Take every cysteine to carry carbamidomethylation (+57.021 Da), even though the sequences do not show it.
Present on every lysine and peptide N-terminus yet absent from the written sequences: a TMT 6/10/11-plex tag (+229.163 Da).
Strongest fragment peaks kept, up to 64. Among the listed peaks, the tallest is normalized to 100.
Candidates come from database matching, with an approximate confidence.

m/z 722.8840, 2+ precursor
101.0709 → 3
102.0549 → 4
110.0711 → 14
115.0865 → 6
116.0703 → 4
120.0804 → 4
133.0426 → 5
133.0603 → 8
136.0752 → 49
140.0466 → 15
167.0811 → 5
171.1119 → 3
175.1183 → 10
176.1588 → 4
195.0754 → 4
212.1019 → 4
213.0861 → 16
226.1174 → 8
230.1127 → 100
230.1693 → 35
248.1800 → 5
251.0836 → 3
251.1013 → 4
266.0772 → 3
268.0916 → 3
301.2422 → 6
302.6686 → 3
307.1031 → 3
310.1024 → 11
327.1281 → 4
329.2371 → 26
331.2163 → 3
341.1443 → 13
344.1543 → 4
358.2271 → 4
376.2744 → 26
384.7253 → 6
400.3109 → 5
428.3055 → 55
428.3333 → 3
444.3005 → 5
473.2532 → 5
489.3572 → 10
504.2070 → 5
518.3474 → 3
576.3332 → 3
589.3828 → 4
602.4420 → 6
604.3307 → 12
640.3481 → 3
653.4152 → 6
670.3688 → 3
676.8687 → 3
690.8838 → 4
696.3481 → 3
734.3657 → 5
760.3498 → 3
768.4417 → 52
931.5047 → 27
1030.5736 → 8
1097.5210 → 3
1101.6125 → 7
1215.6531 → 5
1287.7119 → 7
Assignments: 133.0603 -> y1 | 230.1127 -> y2 | 344.1543 -> y3 | 329.2371 -> b1 | 428.3055 -> b2 | 653.4152 -> b4 | 768.4417 -> b5 | 931.5047 -> b6 | 1030.5736 -> b7 | 1101.6125 -> b8 | 1215.6531 -> b9 | 212.1019 -> y2-H2O | 213.0861 -> y2-NH3 | 327.1281 -> y3-NH3 | 301.2422 -> a1 | 400.3109 -> a2 | 171.1119 -> int VA | 226.1174 -> int PQ | 341.1443 -> int PQD | 504.2070 -> int PQDY | 101.0709 -> Q immonium | 136.0752 -> Y immonium | 230.1693 -> cleaved tag
Candidates:
1) VVPQDYVANPN (99%)
Modifications: only the fixed ones | Elemental formula: C62[13C]4H102N15[15N]O20 | Matched intensity: 66% | Cleavages seen: 9 of 10 | From protein: Uncharacterized protein (NEMVEDRAFT_v1g243450, A7S7W7) | Position in protein: 93-103 | Precursor neutral mass: 1443.753 Da | Order taken from the database: P3-Q4

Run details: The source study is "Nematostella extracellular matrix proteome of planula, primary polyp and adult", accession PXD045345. Sample: Nematostella vectensis. Recorded for this sample: material: decellularized mesoglea (extracellular matrix). Digest: trypsin. The mass spectrometer used for acquisition was Q Exactive.